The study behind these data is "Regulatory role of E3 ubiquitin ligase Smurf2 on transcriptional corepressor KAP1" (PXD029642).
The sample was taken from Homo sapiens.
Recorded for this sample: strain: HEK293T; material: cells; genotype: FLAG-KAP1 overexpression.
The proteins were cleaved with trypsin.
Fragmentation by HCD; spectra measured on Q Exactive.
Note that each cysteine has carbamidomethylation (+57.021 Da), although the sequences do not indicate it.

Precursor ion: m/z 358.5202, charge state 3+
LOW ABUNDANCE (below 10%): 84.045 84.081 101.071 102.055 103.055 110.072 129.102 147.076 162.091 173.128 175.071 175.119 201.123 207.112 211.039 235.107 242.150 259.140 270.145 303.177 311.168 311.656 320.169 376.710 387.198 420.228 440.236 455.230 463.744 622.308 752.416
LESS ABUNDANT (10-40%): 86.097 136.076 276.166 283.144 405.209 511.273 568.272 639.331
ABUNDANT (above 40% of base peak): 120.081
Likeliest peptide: FSSLQAHQR (99%)
Mods: none
Theoretical neutral mass: 1072.5414 Da
Precursor error: -2.4 ppm
Share of listed intensity explained: 64%
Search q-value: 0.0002
Protein match: Zinc finger protein 45 (ZNF45, Q02386)
Residues: 204-212
Organism: Homo sapiens
Residues whose order the peaks leave open: none
Interpreted peaks: 120.081 = immonium F; 86.097 = immonium L/I; 639.331 = y5; 511.273 = y4; 463.744 = y8++; 173.128 = int(SL-CO); 207.112 = a2; 440.236 = y3; 175.119 = y1; 420.228 = y7++; 101.071 = immonium Q; 311.656 = y5-NH3++; 376.710 = y6++; 303.177 = y2; 110.072 = immonium H; 622.308 = y5-NH3; 320.169 = y5++; 235.107 = b2; 84.045 = immonium Q-NH3; 147.076 = int(SS-CO); 175.071 = int(SS); 201.123 = int(SL); 455.230 = y8-NH3++; 752.416 = y6; 242.150 = int(LQ)